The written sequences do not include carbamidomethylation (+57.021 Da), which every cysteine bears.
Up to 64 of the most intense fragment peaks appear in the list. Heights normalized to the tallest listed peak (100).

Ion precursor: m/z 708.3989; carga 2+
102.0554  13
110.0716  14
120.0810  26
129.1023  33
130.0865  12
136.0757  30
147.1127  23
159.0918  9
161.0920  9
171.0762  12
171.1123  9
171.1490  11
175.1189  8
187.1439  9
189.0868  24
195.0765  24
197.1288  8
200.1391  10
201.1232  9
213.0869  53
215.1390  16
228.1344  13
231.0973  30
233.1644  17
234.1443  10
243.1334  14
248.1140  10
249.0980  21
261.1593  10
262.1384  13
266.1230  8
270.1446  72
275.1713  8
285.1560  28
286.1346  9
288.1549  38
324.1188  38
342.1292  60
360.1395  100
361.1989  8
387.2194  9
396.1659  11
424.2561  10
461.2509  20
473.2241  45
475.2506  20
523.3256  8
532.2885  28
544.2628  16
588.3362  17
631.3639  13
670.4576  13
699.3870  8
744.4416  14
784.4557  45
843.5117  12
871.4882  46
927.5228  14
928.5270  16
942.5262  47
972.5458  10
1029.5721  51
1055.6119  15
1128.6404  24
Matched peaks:
147.1127,y1 +K
275.1713,y2 +Q
461.2509,y3 +W
532.2885,y4 +A
744.4416,y6 +LV
843.5117,y7 +V
972.5458,y8 +E
1029.5721,y9 +G
1128.6404,y10 +V
189.0868,b2 +TS
288.1549,b3 +V
387.2194,b4 +V
129.1023,y1-H2O
130.0865,y1-NH3
171.0762,b2-H2O
270.1446,b3-H2O
161.0920,a2
699.3870,prec-H2O++
102.0554,E immonium
159.0918,W immonium
Candidate sequences:
* TSVVGEVLVAWQK (near certain)
Modified residues: none
Monoisotopic mass: 1414.7820 Da
Precursor error: +0.9 ppm
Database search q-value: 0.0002
Species: Psylliodes chrysocephalus
Observed mass: 1414.783 Da

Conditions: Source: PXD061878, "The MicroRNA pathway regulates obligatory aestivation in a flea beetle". Origin (species): Psylliodes chrysocephalus. The sample: material: whole body, adult females (pool of 4). Digestion protease: trypsin. Instrument: Q Exactive; fragmentation: HCD.